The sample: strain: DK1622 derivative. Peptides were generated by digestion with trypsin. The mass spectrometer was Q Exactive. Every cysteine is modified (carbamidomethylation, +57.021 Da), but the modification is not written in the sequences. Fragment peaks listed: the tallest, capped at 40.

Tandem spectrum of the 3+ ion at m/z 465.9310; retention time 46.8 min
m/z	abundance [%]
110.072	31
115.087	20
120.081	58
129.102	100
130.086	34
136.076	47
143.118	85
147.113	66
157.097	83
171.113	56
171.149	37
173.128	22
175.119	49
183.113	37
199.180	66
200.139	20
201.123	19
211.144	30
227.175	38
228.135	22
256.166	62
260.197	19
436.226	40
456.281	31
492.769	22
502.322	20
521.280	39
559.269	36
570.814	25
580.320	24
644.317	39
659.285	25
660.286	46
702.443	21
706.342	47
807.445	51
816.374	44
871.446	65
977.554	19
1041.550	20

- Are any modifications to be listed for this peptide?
  Yes, the peptide has oxidation on M12.

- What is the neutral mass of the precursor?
  1394.771 Da, i.e. (m/z − 1.00728) × 3.

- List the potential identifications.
  VGVVGLGGLGHM(+15.99)GVK (confident)

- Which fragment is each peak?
  110.072: immonium H
129.102: a(2)+
130.086: y(1)-NH3+
147.113: y(1)+
157.097: b(2)+
228.135: internal-GLG
256.166: b(3)+
436.226: y(9)++
492.769: y(10)++
521.280: y(11)++
570.814: y(12)++
580.320: y(6)-CH4SO+
644.317: y(6)+
807.445: y(9)-CH4SO+
871.446: y(9)+
977.554: y(11)-CH4SO+
1041.550: y(11)+

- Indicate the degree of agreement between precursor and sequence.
  Computed m/z 465.9307, giving +0.5 ppm error.

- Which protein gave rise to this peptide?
  Oxidoreductase, zinc-binding dehydrogenase family (MXAN_7323, Q1CVY7), residues 179 to 193.

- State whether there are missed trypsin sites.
  No missed cleavages.

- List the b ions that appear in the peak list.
  b2 and b3.